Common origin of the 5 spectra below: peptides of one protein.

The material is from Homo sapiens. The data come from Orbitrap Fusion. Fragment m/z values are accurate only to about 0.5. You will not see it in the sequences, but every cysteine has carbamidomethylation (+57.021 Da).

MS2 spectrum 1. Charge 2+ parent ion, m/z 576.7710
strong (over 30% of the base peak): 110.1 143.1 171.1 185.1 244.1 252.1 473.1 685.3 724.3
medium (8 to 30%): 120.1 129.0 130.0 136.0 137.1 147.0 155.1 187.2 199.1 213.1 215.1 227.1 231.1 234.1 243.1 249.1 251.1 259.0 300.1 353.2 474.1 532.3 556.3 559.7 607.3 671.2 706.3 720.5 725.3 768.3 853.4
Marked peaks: 155.1 y1, 252.1 y2, 724.3 y6, 853.4 y7, 171.1 b2, 300.1 b3, 234.1 y2-18, 706.3 y6-18, 768.3 b7-18, 143.1 a2, 725.3 y6 M+1
Putative IDs:
1. GLEEPEMDPK(+8) [99%]

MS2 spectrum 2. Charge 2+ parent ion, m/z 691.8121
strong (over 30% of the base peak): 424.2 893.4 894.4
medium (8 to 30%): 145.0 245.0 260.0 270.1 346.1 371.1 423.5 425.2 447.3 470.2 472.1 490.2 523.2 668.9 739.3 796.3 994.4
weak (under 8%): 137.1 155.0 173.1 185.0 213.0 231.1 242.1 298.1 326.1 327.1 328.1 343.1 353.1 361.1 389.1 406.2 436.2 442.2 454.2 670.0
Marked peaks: 155.0 y1, 270.1 y2, 327.1 y3, 424.2 y4, 523.2 y5, 739.3 y7, 796.3 y8, 893.4 y9, 447.3 y9^2, 994.4 y10, 145.0 b2, 260.0 b3, 389.1 b4, 490.2 b5, 137.1 y1-18, 406.2 y4-18, 242.1 b3-18, 371.1 b4-18, 472.1 b5-18, 361.1 a4, 425.2 y4 M+1, 894.4 y9 M+1
Putative IDs:
1. SGDETPGSEVPGDK(+8) [99%]

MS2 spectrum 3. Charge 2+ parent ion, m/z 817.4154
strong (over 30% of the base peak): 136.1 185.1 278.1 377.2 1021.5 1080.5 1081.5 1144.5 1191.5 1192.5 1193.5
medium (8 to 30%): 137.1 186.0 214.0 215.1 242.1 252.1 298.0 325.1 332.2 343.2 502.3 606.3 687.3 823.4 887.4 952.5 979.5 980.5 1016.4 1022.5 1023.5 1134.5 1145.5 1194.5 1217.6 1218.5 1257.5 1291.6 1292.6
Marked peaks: 185.1 y1, 332.2 y2, 687.3 y5, 887.4 y7, 1016.4 y8, 1144.5 y10, 1257.5 y11, 278.1 b2, 377.2 b3, 1145.5 y10 M+1
Putative IDs:
1. YNVLGAETVLNQM(ox)R(+10) [99%]

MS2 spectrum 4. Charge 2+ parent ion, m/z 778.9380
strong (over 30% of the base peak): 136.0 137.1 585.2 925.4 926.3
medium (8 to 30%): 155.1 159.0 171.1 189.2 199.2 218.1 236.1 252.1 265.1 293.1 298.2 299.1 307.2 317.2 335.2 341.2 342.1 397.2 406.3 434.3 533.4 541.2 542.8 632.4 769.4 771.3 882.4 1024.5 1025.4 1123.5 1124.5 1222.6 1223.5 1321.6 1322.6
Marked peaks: 155.1 y1, 341.2 y2, 585.2 y4, 925.4 y7, 1024.5 y8, 1123.5 y9, 1222.6 y10, 1321.6 y11, 236.1 b2, 335.2 b3, 434.3 b4, 533.4 b5, 632.4 b6, 137.1 y1-18, 218.1 b2-18, 317.2 b3-18, 307.2 a3, 406.3 a4, 159.0 Imm-W, 926.3 y7 M+1, 1025.4 y8 M+1, 1124.5 y9 M+1, 1223.5 y10 M+1, 1322.6 y11 M+1
Putative IDs:
1. K(+8)VVVVVPNEEDWK(+8) [99%]

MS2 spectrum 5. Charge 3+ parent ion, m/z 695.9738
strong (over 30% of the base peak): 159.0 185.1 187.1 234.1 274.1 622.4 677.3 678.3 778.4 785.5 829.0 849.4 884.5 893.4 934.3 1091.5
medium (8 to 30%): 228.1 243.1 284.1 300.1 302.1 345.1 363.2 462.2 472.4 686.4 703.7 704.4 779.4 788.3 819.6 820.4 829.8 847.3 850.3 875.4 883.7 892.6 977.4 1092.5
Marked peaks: 185.1 y1, 300.1 y2, 472.4 y7^2, 622.4 y9^2, 703.7 y10^2, 785.5 y11^2, 829.0 y12^2, 893.4 y13^2, 302.1 b2, 788.3 y6-18, 284.1 b2-18, 274.1 a2, 977.4 y14-17^2 or y14-18^2, 159.0 Imm-W
Putative IDs:
1. DWQSYYYHHPQDR(+10)DR(+10) [99%]

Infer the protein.
Heterogeneous nuclear ribonucleoprotein U-like protein 2 (HNRNPUL2, Q1KMD3).

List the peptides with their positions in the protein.
SGDETPGSEVPGDK (161-174), YNVLGAETVLNQMR (481-494), GLEEPEMDPK (497-506), KVVVVVPNEEDWK (558-570), DWQSYYYHHPQDRDR (721-735).

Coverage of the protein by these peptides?
9% of the protein: 66 of 747 residues.